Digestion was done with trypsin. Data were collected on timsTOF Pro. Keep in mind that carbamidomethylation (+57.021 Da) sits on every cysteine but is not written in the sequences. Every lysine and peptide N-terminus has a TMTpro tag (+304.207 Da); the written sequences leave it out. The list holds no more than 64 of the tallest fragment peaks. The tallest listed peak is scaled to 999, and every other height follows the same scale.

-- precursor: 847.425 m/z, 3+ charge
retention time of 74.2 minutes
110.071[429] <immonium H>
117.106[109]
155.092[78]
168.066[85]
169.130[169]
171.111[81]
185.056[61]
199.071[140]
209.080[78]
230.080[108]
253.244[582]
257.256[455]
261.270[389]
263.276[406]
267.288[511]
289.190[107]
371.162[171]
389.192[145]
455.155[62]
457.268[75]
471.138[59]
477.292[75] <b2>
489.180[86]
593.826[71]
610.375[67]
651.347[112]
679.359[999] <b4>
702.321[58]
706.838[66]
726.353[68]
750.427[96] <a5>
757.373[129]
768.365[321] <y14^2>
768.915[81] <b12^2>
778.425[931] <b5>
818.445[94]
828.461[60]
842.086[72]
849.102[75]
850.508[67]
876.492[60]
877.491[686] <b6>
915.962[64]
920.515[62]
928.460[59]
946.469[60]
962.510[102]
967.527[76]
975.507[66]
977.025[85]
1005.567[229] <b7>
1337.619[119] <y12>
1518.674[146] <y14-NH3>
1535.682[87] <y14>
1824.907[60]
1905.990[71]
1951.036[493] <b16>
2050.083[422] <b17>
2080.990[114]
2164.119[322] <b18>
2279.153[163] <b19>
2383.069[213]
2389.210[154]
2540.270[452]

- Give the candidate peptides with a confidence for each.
  TASDVVQPTPVHTQGQVNDEN
Confidence: 99%